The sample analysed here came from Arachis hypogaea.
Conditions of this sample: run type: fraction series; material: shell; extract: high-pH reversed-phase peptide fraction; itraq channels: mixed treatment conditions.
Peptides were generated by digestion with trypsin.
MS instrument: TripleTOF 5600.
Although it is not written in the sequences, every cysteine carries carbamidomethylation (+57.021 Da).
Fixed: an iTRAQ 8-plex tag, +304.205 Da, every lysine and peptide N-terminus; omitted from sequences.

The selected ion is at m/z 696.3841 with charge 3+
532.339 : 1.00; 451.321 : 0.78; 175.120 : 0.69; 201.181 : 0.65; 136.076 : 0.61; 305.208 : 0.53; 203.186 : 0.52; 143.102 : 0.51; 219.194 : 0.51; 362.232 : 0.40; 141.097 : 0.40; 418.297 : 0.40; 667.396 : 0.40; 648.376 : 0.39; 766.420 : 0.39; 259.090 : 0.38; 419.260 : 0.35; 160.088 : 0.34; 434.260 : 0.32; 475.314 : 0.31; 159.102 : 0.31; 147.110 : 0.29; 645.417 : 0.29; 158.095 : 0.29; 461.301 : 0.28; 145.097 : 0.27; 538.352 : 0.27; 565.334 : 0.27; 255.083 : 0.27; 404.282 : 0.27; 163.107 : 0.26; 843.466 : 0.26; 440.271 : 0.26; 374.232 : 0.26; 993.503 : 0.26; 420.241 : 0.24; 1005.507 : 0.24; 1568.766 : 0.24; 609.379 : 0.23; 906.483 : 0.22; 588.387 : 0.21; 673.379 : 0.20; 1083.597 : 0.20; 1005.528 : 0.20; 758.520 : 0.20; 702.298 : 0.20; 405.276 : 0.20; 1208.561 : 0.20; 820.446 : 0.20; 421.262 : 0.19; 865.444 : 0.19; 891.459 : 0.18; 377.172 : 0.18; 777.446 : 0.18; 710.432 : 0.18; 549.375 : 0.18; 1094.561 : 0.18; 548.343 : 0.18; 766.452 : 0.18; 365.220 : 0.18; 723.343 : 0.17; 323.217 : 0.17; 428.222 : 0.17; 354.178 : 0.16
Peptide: GLGYALNTSEELNFVR (0.99)
Mods: only the fixed ones
Calculated monoisotopic mass: 2086.1002 Da
Error: +14.5 ppm
Matched intensity: 24%
Cleavages seen: 10 of 15
Observed mass: 2086.130 Da
Order not fixed by the main ion series: Y4-A5, L6-N7, L12-N13, F14-V15
Peak annotations: Imm-Y (136.076); y1-NH3 (158.095); y1 (175.120); b1 (362.232); y3 (421.262); b2 (475.314); b3 (532.339); y5 (648.376); b5 (766.452); y7 (906.483); y8 (993.503); y9 (1094.561)